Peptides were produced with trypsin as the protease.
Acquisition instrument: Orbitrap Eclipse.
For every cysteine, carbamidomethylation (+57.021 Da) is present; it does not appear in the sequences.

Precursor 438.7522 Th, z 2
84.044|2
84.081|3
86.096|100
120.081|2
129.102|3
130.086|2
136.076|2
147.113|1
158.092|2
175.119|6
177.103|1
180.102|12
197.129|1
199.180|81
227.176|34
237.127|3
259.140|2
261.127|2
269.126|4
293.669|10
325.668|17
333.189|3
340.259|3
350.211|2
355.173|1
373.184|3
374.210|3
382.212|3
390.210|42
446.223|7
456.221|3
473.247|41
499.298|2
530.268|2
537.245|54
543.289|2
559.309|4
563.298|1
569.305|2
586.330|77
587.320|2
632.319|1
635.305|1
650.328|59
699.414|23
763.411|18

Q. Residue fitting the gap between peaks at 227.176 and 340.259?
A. The peaks are 113.083 apart, matching leucine or isoleucine (L/I) with residue mass 113.084.

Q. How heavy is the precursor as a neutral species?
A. 875.490 Da = 2 × (m/z − 1.00728).

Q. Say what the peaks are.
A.
- y1, 175.12
- y3, 333.19
- y4, 390.21
- y5, 537.25
- y5++, 269.13
- y6, 650.33
- y6++, 325.67
- y7, 763.41
- y7++, 382.21
- b2, 227.18
- b3, 340.26
- y1-NH3, 158.09
- y2-NH3, 259.14
- y4-NH3, 373.18
- y5-CH4SO, 473.25
- y5-CH4SO++, 237.13
- y6-CH4SO, 586.33
- y6-H2O, 632.32
- y6-CH4SO++, 293.67
- y7-CH4SO, 699.41
- y7-CH4SO++, 350.21
- a2, 199.18
- internal-IM[Oxidation], 261.13
- internal-LIM[Oxidation], 374.21
- Imm-L/I, 86.10

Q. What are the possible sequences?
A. ILIM[Oxidation]GGTR
Est. probability: 99%
Could also be: none found

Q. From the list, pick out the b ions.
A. b2 and b3.